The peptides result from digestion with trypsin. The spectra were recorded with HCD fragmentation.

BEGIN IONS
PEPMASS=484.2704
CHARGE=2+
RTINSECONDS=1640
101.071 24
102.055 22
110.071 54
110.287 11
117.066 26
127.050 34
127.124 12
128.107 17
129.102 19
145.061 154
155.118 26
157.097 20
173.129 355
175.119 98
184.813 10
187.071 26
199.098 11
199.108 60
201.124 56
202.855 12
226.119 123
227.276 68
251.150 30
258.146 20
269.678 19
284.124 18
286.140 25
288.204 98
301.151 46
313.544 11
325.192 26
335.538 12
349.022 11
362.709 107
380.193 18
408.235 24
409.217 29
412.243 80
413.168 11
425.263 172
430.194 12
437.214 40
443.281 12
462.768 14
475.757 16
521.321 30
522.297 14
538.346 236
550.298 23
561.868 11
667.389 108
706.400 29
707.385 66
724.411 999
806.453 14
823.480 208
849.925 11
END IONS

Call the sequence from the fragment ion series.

The precursor sits at m/z 484.2704 with charge 2+, so the neutral mass is 966.526 Da.

y series, reading in from the C-terminus, initial value water plus a proton (19.018):
y1 175.119: +156.101 = R
y2 288.204: +113.085 = L/I
y3 425.263: +137.059 = H
y4 538.346: +113.083 = L/I
y5 667.389: +129.043 = E
y6 724.411: +57.022 = G
y7 823.480: +99.069 = V
MH+ exceeds the last y ion by 144.05, corresponding to a gap consistent with G + S

Here is the b series, read from the N-terminus and starting from a proton (1.007):
b(n) 145.061: +144.054 = a gap consistent with G + S
b(n) 301.151: +156.090 = a gap consistent with R, or G + V
b(n) 430.194: +129.043 = E

Partial sequence: {144.054}VGELHLR. L stands for leucine or isoleucine, which have the same mass.

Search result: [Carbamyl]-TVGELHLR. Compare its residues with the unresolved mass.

- [Carbamyl]-T: calculated 144.053, observed 144.054
The peptide's calculated mass is 966.525 Da.

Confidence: high
Marked peaks:
y6 724.411
y4 538.346
y7 823.480
y3 425.263
b1 145.061
b2-H2O 226.119
y5 667.389
y6^2 362.709
y1 175.119
y2 288.204
y7^2 412.243
y6-NH3 707.385
imm H 110.071
b3 301.151
int GELH 437.214
int LH 251.150
y4-NH3 521.321
y6-H2O 706.400
int GE 187.071
y5-H2O^2 325.192
a1 117.066
int VGE 286.140
y3-NH3 408.235
imm E 102.055
int VG 157.097
y4^2 269.678
int VG-CO 129.102
int ELH 380.193
prec-NH3^2 475.757
y7-NH3 806.453
b4 430.194